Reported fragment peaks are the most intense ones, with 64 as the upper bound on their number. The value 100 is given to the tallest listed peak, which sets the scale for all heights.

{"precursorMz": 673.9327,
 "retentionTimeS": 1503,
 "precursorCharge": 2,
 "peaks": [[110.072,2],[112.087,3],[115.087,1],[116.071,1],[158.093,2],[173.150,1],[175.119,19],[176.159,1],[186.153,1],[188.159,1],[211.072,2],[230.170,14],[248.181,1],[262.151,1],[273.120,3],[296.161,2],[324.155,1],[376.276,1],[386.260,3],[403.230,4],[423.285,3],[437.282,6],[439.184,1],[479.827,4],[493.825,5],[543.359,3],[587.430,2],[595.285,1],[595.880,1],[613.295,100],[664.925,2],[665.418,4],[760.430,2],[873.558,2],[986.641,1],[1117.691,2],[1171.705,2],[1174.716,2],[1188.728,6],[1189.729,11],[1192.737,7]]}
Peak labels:
- 175.119: y1 +R
- 262.151: y2 +S
- 760.430: y7
- 587.430: b1 +(+229.16)-K(+229.16)
- 873.558: b4 +TGQ
- 437.282: b4(2+)
- 986.641: b5 +L
- 493.825: b5(2+)
- 543.359: b6(2+) +V
- 158.093: y1-NH3
- 664.925: prec-H2O(2+)
- 665.418: prec-NH3(2+)
- 112.087: Imm-R-NH3
- 230.170: intact tag
Best candidate: (+229.16)-K(+229.16)TGQLVSR
Estimated confidence: firm, 99%
Next best: none in contention
Formula: C53[13C]8H109N15[15N]2O16; Mass error: +4.5 ppm; Intensity explained: 28%; Bonds covered: 5 of 7; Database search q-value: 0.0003; From protein: Mitochondrial potassium channel ATP-binding subunit (Abcb8, Q9CXJ4); Protein positions: 229-236; Species: Mus musculus; Observed mass: 1345.851 Da

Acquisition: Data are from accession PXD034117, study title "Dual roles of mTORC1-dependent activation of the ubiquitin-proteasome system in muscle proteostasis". The origin of the sample is Mus musculus. Sample conditions: material: skeletal muscle. Enzyme used for proteolysis: trypsin. Instrument for these spectra: Q Exactive HF.